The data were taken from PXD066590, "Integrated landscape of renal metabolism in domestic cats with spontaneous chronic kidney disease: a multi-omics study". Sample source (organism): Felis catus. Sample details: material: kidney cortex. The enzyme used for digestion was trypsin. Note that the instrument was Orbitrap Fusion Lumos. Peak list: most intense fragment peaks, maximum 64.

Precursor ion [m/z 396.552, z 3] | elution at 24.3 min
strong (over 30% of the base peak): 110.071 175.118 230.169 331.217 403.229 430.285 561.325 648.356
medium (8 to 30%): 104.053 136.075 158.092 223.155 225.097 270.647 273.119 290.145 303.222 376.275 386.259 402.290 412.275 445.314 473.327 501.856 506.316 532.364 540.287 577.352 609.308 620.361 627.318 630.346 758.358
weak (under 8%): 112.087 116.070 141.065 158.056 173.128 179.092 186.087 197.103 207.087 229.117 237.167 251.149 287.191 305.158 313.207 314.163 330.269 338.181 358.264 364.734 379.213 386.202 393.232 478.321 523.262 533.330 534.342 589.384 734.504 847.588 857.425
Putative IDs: {"(tmt)-TVMSHIDR": "confident, 99%"}
Elemental formula: C47[13C]4H87N14[15N]O15S; Monoisotopic mass: 1186.6331 Da; Explained intensity: 80%; Bonds covered: 7 of 7; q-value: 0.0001; From protein: N-acetyltaurine hydrolase (PTER, A0ABI7YS32); Organism: Felis catus; Measured neutral mass: 1186.634 Da
Ion assignments: M immonium at 104.053 | H immonium at 110.071 | R-NH3 immonium at 112.087 | y1-NH3 at 158.092 | y1 at 175.118 | int. SH-CO at 197.103 | int. SH-H2O at 207.087 | int. HI-CO at 223.155 | int. SH at 225.097 | int. ID at 229.117 | whole tag at 230.169 | int. HI at 251.149 | y4^2 at 270.647 | y2-NH3 at 273.119 | y2 at 290.145 | a1 at 303.222 | y5-H2O^2 at 305.158 | y5^2 at 314.163 | b1 at 331.217 | int. SHI at 338.181 | y3-NH3 at 386.202 | a2 at 402.290 | y3 at 403.229 | b2-H2O at 412.275 | b2 at 430.285 | y4-NH3 at 523.262 | a3 at 533.330 | y4 at 540.287 | b3 at 561.325 | y5-H2O at 609.308 | a4 at 620.361 | y5 at 627.318 | b4-H2O at 630.346 | b4 at 648.356 | y6 at 758.358 | y7 at 857.425